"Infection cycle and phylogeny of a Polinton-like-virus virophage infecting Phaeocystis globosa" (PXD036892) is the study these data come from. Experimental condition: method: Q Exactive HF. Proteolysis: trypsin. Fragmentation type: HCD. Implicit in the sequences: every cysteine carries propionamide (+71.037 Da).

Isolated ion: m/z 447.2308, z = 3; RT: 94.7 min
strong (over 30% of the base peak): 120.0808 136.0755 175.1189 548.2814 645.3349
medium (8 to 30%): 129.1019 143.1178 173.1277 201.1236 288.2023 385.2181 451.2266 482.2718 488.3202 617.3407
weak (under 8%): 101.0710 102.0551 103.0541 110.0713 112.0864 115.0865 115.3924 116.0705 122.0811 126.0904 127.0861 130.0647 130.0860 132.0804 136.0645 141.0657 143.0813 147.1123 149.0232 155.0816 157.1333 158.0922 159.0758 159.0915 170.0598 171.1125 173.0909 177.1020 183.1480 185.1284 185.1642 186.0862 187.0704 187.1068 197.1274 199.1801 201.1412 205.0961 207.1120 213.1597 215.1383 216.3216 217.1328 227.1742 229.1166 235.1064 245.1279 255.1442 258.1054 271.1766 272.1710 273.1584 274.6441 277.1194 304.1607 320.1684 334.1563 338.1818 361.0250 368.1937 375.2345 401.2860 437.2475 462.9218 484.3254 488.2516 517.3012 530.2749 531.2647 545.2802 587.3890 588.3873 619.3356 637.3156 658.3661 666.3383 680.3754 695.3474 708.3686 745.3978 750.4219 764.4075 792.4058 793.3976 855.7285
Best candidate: RLDPYFPFER
Posterior probability: 99%
Not ruled out: -
PTMs: none
Intensity explained: 58%
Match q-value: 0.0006
Source protein: Peptidase M3A/M3B catalytic domain-containing protein (PANT1444_LOCUS5097, A0A7S0EBG2)
Measured neutral mass: 1338.671 Da
Residues whose order the peaks leave open: R1-D3
Fragment ions: Imm-E = 102.06, Imm-R-17 = 112.09, Imm-F = 120.08, b2-17^2 = 127.09, Imm-Y = 136.08, y1-17 = 158.09, y1 = 175.12, internal LD-28 = 201.12, internal FP-28 = 217.13, internal LD = 229.12, internal FP = 245.13, y4^2 = 274.64, internal FE = 277.12, y2 = 304.16, b3-17 = 368.19, b3 = 385.22, y3 = 451.23, b4 = 482.27, y4-18 = 530.27, y4 = 548.28, a5 = 617.34, b5 = 645.33, y5 = 695.35, a6 = 764.41, b6 = 792.41